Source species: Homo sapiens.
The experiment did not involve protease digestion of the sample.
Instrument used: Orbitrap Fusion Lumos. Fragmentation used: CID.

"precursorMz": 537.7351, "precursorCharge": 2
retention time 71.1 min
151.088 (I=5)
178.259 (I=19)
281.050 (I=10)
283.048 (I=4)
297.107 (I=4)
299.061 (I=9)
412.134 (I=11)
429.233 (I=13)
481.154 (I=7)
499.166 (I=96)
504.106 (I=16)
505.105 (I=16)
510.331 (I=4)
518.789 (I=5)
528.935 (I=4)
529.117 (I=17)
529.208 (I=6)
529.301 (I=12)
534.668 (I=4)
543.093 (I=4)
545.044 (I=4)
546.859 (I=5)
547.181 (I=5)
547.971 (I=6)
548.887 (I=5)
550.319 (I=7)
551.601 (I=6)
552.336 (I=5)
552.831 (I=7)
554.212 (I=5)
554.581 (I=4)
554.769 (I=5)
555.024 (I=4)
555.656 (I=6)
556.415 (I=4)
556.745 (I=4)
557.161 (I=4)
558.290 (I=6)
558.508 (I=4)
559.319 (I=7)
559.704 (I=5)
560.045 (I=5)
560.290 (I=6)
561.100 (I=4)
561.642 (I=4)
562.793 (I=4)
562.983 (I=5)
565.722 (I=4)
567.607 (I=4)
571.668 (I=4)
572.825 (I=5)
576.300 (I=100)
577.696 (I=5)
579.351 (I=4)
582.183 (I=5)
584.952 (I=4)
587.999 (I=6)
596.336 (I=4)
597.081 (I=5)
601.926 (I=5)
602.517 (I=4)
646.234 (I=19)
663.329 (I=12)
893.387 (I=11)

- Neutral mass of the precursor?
  In daltons, 1073.456, from (m/z − 1.00728) × 2.

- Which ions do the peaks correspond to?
  297.11 y_2
412.13 y_3
499.17 y_4
646.23 y_5
429.23 b_4
576.30 b_5
663.33 b_6
893.39 b_8
481.15 y_4-H2O
558.29 b_5-H2O

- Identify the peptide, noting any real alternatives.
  {"LSDLFSDDY": "95%"}

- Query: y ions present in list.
  y2, y3, y4 and y5.